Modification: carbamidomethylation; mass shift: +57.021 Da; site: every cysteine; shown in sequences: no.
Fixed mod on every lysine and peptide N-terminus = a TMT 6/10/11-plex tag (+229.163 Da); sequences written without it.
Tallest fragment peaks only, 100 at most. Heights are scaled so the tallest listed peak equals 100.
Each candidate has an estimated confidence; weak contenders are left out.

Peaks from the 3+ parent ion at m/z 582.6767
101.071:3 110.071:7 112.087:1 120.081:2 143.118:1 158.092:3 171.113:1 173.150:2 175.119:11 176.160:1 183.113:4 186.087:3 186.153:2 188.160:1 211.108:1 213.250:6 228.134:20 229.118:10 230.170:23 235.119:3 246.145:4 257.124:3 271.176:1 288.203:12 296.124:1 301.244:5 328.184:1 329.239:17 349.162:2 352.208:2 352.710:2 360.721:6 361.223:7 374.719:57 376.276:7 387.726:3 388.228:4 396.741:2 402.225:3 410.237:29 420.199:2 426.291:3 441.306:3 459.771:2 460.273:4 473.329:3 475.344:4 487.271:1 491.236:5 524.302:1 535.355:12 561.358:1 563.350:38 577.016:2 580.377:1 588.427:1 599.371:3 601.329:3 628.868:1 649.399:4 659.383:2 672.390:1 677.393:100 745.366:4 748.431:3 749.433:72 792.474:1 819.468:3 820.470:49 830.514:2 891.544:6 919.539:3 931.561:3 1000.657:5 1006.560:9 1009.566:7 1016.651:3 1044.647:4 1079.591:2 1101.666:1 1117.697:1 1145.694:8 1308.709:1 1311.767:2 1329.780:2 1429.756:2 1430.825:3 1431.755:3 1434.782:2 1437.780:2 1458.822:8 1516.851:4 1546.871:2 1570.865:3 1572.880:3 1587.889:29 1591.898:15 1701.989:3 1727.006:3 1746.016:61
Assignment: GGKETLTPSELR [80%]; or another sequence or form [20%]
Measured neutral mass: 1745.008 Da
Interpreted peaks:
m/z 1746.02: parent
m/z 230.17: cleaved tag
m/z 288.20: y(2)
m/z 175.12: y(1)
m/z 1145.69: b(7)
m/z 1458.82: b(10)
m/z 1044.65: b(6)
m/z 1016.65: a(6)
m/z 931.56: b(5)
m/z 158.09: y(1)-NH3
m/z 601.33: y(5)
m/z 1430.83: a(10)
m/z 1329.78: b(9)
m/z 1311.77: b(9)-H2O
m/z 830.51: b(4)
m/z 1117.70: a(7)
m/z 112.09: imm(R-NH3)
m/z 271.18: y(2)-NH3

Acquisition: Sample source (organism): Homo sapiens. The protein sample was treated with trypsin for digestion. MS instrument: Q Exactive HF-X. Note that fragments of known charge are reported as if singly charged.